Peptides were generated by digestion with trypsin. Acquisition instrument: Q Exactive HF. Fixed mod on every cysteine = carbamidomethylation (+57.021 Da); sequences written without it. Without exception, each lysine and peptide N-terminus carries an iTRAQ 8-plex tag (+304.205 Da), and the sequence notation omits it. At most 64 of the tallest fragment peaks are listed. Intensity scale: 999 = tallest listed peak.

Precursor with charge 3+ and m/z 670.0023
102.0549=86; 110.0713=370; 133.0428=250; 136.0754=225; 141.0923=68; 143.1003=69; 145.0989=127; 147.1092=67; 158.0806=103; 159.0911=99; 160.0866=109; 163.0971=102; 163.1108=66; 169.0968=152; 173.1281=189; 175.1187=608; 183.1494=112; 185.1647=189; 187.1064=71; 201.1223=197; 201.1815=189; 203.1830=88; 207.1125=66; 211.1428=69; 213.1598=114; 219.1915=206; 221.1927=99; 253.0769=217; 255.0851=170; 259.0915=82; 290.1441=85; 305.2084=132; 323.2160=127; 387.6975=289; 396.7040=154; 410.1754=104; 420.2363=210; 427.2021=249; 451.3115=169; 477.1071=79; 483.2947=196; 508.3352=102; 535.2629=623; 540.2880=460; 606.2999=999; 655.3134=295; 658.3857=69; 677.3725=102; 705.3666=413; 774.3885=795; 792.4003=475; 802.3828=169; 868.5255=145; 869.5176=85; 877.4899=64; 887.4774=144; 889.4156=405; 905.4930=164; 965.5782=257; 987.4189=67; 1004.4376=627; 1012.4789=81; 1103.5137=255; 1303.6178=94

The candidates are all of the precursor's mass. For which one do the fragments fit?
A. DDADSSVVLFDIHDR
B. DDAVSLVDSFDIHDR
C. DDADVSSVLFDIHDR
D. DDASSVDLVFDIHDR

Select B (DDAVSLVDSFDIHDR). Series b and y, matched ions: 9 for A, 16 for B, 9 for C and 9 for D.

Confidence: secure
Marked peaks: {"y1": 175.12, "y2": 290.14, "y3": 427.20, "y4": 540.29, "y5": 655.31, "y6": 802.38, "y7": 889.42, "y8": 1004.44, "y9": 1103.51, "y11": 1303.62, "b1": 420.24, "b2": 535.26, "b3": 606.30, "b4": 705.37, "b5": 792.40, "b6": 905.49, "y3-NH3": 410.18, "y8-NH3": 987.42, "b5-H2O": 774.39, "b6-H2O": 887.48, "a4": 677.37, "a6": 877.49, "VS-H2O internal": 169.10, "SL-CO internal": 173.13, "LV-CO internal": 185.16, "VS internal": 187.11, "SL internal": 201.12, "LV internal": 213.16, "imm(H)": 110.07, "whole tag": 305.21}